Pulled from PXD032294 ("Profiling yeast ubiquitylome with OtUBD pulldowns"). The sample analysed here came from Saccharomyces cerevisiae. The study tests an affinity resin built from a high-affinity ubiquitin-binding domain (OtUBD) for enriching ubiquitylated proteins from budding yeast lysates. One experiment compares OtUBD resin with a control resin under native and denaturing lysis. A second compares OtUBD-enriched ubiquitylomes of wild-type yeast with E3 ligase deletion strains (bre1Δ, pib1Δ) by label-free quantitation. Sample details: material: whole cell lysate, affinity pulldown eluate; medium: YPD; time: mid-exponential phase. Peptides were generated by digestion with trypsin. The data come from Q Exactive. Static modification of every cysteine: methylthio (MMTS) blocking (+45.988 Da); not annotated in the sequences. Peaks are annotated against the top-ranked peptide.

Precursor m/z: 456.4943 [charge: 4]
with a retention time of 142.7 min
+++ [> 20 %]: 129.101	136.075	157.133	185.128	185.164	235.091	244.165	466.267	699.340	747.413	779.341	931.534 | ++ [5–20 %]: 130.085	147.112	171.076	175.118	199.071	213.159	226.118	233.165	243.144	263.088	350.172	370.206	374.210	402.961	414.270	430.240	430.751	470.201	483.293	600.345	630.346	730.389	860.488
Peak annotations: y1 (147.11) | y2 (244.17) | y5 (600.35) | y6 (747.41) | y6^2 (374.21) | y7 (860.49) | y7^2 (430.75) | y8 (931.53) | y8^2 (466.27) | b4 (414.27) | b6 (630.35) | b7 (779.34) | y1-H2O (129.10) | y1-NH3 (130.09) | y6-NH3 (730.39) | b5-H2O (483.29) | internal AL-CO (157.13) | internal AL (185.13) | internal CI-CO (235.09) | internal NK (243.14) | internal CI (263.09)
Best hit: KTALSECIAIFNNKPK
Reliability: secure, 99%
Modified residues: only the fixed ones
Molecular formula: C80H135N21O23S2
Calculated monoisotopic mass: 1821.9481 Da
Error: -0.0 ppm
Matched intensity: 68%
Species: Saccharomyces cerevisiae
Precursor neutral mass: 1821.948 Da
Order not shown by the fragments: K1-L4, S5-E6, N12-K14